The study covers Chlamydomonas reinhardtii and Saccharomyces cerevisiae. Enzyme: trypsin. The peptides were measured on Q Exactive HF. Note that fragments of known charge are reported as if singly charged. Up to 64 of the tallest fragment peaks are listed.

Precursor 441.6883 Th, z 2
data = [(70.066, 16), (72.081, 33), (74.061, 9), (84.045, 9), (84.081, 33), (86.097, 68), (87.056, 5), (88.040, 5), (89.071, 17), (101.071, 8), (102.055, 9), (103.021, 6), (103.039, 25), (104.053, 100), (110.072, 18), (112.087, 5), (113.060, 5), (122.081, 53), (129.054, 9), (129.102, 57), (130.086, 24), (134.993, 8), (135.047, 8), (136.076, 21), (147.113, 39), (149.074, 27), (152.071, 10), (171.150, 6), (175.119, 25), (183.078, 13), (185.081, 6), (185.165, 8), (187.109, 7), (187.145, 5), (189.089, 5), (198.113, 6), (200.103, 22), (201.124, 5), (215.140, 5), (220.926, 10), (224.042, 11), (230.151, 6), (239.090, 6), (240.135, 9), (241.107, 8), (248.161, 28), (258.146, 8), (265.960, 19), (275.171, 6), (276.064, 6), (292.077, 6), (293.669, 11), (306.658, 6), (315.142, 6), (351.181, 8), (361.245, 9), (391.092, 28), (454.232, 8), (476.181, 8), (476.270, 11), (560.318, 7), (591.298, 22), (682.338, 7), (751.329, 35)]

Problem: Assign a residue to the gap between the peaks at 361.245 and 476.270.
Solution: Peak-to-peak difference 115.025; matches aspartate (D), residue mass 115.027.

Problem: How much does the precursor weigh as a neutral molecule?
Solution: Subtract 1.00728 from the m/z and multiply the result by 2: 881.362 Da.

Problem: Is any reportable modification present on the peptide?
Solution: Yes. What should be reported: carbamidomethylation on C2.

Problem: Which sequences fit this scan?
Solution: MC[Carbamidomethyl]DDITK, firm, 99%

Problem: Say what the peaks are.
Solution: y1 (147.113), y2 (248.161), y3 (361.245), y4 (476.270), y5 (591.298), y6 (751.329), b2 (292.077), y1-H2O (129.102), y1-NH3 (130.086), y2-H2O (230.151), C[Carbamidomethyl]DD internal (391.092), T immonium (74.061), K-NH3 immonium (84.081), L/I immonium (86.097), D immonium (88.040), M immonium (104.053)

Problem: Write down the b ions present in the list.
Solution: b2.

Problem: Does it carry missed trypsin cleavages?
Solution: No.